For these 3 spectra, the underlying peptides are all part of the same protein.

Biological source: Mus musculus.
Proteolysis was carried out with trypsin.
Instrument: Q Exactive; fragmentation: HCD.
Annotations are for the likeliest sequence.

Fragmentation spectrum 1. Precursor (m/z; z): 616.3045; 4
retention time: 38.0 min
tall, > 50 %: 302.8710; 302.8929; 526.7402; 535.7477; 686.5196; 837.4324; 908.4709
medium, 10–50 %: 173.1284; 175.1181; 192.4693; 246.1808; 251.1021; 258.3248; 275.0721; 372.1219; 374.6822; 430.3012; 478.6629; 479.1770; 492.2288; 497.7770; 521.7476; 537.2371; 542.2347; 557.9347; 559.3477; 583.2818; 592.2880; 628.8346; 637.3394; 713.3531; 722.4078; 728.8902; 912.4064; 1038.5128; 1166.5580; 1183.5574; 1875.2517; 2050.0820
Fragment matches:
mz,ion
246.1808,y2 +VK
430.3012,y4 +AL
559.3477,y5 +E
722.4078,y6 +Y
837.4324,y7 +D
908.4709,y8 +A
1166.5580,y10 +EE
912.4064,b9
492.2288,b10(2+) +A
535.7477,b11(2+) +S
1183.5574,b12 +L
592.2880,b12(2+)
713.3531,b14(2+) +LE
526.7402,b11-18(2+)
583.2818,b12-18(2+)
479.1770,int(EADY)
Call: NKHGETSASASLLEEADYEALVK - confident

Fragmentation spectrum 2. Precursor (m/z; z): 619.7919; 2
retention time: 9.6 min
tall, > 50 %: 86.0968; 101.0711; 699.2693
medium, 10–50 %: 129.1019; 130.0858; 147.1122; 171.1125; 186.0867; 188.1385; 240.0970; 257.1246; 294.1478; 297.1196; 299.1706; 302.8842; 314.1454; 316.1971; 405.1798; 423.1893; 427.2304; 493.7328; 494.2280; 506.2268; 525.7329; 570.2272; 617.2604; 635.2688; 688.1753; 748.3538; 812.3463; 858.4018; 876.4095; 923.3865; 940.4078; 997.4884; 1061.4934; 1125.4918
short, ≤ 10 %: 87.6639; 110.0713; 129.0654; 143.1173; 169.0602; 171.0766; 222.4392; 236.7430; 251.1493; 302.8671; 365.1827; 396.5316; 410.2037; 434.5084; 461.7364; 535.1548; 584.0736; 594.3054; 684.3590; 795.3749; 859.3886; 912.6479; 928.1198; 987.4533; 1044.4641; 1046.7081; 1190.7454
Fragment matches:
mz,ion
147.1122,y1 +K
294.1478,y2 +M[Oxidation]
423.1893,y3 +E
570.2272,y4 +M[Oxidation]
699.2693,y5 +E
812.3463,y6 +I
940.4078,y7 +Q
1125.4918,y9 +GQ
171.1125,b2 +IG
299.1706,b3 +Q
427.2304,b4 +Q
129.1019,y1-18
130.0858,y1-17
405.1798,y3-18
506.2268,y4-64
635.2688,y5-64
748.3538,y6-64
876.4095,y7-64
923.3865,y7-17
525.7329,y8-18(2+)
1061.4934,y9-64
410.2037,b4-17
143.1173,a2
314.1454,int(GQQ)
86.0968,Imm-L/I
101.0711,Imm-Q
Call: IGQQIEM[Oxidation]EM[Oxidation]K - confident

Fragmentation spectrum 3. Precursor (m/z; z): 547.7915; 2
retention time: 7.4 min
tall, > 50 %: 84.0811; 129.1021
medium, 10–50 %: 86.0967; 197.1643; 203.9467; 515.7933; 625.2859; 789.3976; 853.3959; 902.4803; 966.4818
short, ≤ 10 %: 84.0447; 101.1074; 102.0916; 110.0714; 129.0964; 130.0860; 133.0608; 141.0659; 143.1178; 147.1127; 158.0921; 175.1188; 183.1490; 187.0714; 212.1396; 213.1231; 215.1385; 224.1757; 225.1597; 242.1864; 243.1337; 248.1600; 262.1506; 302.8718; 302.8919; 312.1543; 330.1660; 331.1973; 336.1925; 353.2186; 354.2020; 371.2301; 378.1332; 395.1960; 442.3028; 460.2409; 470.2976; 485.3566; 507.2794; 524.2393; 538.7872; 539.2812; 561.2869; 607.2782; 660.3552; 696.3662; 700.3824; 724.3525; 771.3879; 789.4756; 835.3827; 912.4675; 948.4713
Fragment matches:
mz,ion
147.1127,y1 +K
248.1600,y2 +T
395.1960,y3 +M[Oxidation]
524.2393,y4 +E
625.2859,y5 +T
724.3525,y6 +V
853.3959,y7 +E
966.4818,y8 +L
242.1864,b2 +KL
371.2301,b3 +E
470.2976,b4 +V
700.3824,b6 +TE
948.4713,b8 +M[Oxidation]T
129.1021,y1-18
130.0860,y1-17
331.1973,y3-64
460.2409,y4-64
561.2869,y5-64
607.2782,y5-18
660.3552,y6-64
789.3976,y7-64
835.3827,y7-18
902.4803,y8-64
224.1757,b2-18
225.1597,b2-17
353.2186,b3-18
354.2020,b3-17
101.1074,a1
442.3028,a4
515.7933,precursor-64(2+)
538.7872,precursor-18(2+)
539.2812,precursor-17(2+)
312.1543,int(EVT-18)
330.1660,int(EVT)
378.1332,int(TEM[Oxidation])
84.0447,Imm-E-18
84.0811,Imm-K-17
86.0967,Imm-L/I
Call: KLEVTEM[Oxidation]TK - confident

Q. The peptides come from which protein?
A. Titin (Ttn, A2ASS6).